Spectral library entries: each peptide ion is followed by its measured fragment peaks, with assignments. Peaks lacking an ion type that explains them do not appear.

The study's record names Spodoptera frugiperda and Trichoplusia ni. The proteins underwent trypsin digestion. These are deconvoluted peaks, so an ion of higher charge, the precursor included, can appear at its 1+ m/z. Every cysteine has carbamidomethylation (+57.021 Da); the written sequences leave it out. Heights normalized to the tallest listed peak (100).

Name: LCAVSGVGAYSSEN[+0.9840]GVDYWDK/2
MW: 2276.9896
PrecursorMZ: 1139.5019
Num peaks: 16
262.139 15 y2+
274.123 52 b2+
331.145 14 int CAV
345.158 100 b3+
448.221 21 y3+
611.285 50 y4+
726.305 18 y5+
882.399 42 y7+
980.395 13 y8-NH3+
997.432 34 y8+
1213.517 14 y10+
1300.528 38 y11+
1463.603 52 y12+
1591.648 65 y14+
1747.766 15 y16+
1834.796 45 y17+
Est. probability: 99%

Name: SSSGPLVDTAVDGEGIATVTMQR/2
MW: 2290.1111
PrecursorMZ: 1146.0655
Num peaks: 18
268.166 4 int GPL
387.190 4 int VDTA
425.236 11 int PLVD
535.268 15 y4+
610.325 4 b7-H2O+
628.327 3 b7+
634.338 4 y5+
735.383 10 y6+
806.416 18 y7+
976.525 20 y9+
1162.577 35 y11+
1277.607 33 y12+
1376.689 34 y13+
1447.718 31 y14+
1548.773 30 y15+
1645.811 4 y16-H2O+
1663.796 100 y16+
1762.865 10 y17+
Est. probability: 99%